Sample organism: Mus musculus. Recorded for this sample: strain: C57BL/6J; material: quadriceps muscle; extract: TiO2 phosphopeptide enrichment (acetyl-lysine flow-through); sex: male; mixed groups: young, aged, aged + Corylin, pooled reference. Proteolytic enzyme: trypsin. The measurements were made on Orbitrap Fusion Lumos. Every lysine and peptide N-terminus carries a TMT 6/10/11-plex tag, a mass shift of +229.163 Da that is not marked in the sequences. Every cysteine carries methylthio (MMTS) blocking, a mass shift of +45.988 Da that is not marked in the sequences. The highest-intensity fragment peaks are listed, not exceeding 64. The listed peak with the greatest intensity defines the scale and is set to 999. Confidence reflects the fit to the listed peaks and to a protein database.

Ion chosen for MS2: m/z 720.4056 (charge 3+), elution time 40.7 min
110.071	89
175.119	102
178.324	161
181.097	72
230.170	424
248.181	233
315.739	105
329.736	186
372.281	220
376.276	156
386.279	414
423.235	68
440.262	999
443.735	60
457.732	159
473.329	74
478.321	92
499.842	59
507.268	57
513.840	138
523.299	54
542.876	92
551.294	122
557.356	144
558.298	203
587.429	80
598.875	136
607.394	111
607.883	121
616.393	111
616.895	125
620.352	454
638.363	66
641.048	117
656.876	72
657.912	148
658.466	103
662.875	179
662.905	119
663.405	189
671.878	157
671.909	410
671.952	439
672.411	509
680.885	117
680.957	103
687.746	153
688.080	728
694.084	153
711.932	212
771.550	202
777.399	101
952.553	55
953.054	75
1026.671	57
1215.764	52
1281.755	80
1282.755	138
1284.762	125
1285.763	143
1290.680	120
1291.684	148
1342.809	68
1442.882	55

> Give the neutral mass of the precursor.
2158.195 Da, where the mass equals 3 times (m/z − 1.00728).

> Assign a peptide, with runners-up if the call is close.
KALPSASTQVPT[+79.9663]PPAR 99%

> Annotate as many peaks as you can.
175.119: y1
230.170: tag ion
329.736: b2++
386.279: b3++
423.235: y4-NH3
440.262: y4
478.321: b5++
513.840: b6++
523.299: y5-H3PO4
557.356: b7++
587.429: b1
598.875: b8-H2O++
607.883: b8++
620.352: y6-H3PO4
658.466: b2
662.905: b9-H2O++
663.405: b9-H2O++ isotope
671.909: b9++
672.411: b9++ isotope
687.746: precursor-H3PO4+++
771.550: b3
1026.671: b6
1290.680: y13-H3PO4
1291.684: y13-H3PO4 isotope
1342.809: b9